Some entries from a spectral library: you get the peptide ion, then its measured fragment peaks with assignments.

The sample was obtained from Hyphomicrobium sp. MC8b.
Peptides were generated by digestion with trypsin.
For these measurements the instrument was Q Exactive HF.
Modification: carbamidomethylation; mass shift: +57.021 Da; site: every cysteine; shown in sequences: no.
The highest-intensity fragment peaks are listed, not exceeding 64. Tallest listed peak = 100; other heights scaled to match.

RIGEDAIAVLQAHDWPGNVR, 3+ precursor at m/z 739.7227
171.113 5 int(IG)
173.128 7
175.119 20 y1
181.109 5 int(AH-CO)
185.128 6 int(AI)
187.071 3 int(GE)
187.143 4
209.103 10 int(AH)
212.672 4
242.149 9 int(LQ)
253.093 19 int(HD)
256.166 4 int(AIA)
324.130 11 int(AHD)
368.193 6 int(PGNV)
371.197 4
373.135 4 int(GEDA)
378.205 7 b7²⁺
413.723 12 b8²⁺
435.161 5
439.176 5
445.250 6 y4
456.256 5 b4
463.259 5 b9²⁺
490.737 15 y8²⁺
525.276 9 y5-NH3
542.304 58 y5
554.259 6 b5-NH3
565.276 5
571.282 27 b5
581.772 4 y10-NH3²⁺
625.296 5 b6-NH3
642.319 30 b6
710.377 8
711.361 8 y6-NH3
727.404 7 a7
728.383 100 y6
734.043 3 precursor-NH3³⁺
745.392 16 b14²⁺
755.403 25 b7
798.449 11 a8
809.928 6
826.441 66 b8
843.408 44 y7
846.438 6
847.459 8
884.481 12
897.512 23 a9
925.508 53 b9
927.502 5
959.513 5
980.468 31 y8
1010.597 16 a10
1038.590 24 b10
1051.506 26 y9
1063.447 7
1138.650 6 a11
1161.549 5 y10-H2O
1162.542 7 y10-NH3
1166.651 17 b11
1179.558 15 y10
1209.688 20 a12
1237.685 22 b12
1239.710 4
1292.646 11 y11
How sure: 99%

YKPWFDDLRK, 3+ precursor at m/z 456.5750
115.087 2
119.050 2
120.081 16 imm(F)
125.071 24
129.102 100 y1-H2O
130.065 5
130.086 1 y1-NH3
131.081 1
132.081 1
136.075 29 imm(Y)
147.044 4
147.113 2 y1
155.081 2
159.091 12 imm(W)
170.060 2
175.119 5
183.149 2
201.032 1
208.652 3 y3²⁺
211.143 1
212.614 5
226.118 1
226.155 2
232.113 1
247.143 4
253.167 4
256.144 19
266.166 1 y4²⁺
284.140 14
286.185 1 y2-NH3
288.202 19
289.134 1
303.213 2 y2
306.161 1
325.179 4
350.724 1
378.132 1
399.271 1 y3-NH3
403.230 2
416.297 24 y3
481.743 1 y7-NH3²⁺
485.249 2
518.256 4
531.324 8 y4
646.352 8 y5
647.346 2
665.323 9
695.395 7
793.415 16 y6
851.403 6
979.505 12 y7
How sure: 99%

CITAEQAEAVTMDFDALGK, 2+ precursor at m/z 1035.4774
147.113 9 y1
155.118 7
173.092 16 int(TA)
175.118 6
183.113 9 int(VT-H2O)
186.124 9 y2-H2O
199.107 7
201.086 13 int(AE)
201.106 6
201.123 4 int(VT)
204.134 25 y2
215.139 7 int(IT)
229.100 9
240.097 9 int(EQ-H2O)
246.127 100 a2
258.108 10 int(EQ)
272.123 4 int(AEA)
274.121 36 b2
284.124 6 int(TAE-H2O)
294.183 12
302.134 10 int(TAE)
311.135 7 int(AEQ-H2O)
312.192 4
317.218 17 y3
329.145 13 int(AEQ)
334.139 4 int(FDA)
348.123 7 int(TMD)
357.159 40 b3-H2O
358.146 8
375.169 38 b3
388.255 27 y4
400.185 9 int(AEQA)
407.265 8
425.275 10
428.196 22 b4-H2O
430.195 7 int(TAEQ)
446.206 10 b4
449.167 7 int(DFDA)
501.229 7
503.282 14 y5
514.266 7
515.279 5
575.249 10 b5
610.218 4
610.395 7
627.353 8
628.361 16
650.351 26 y6
663.245 8
765.373 21 y7
774.357 4
776.321 7
832.534 10
896.418 16 y8
997.464 47 y9
1096.533 19 y10
1167.567 23 y11
1278.592 8 y12-H2O
1296.619 21 y12
1367.652 25 y13
1478.684 12 y14-NH3
1495.704 8 y14
1624.736 8
1796.801 4
How sure: 99%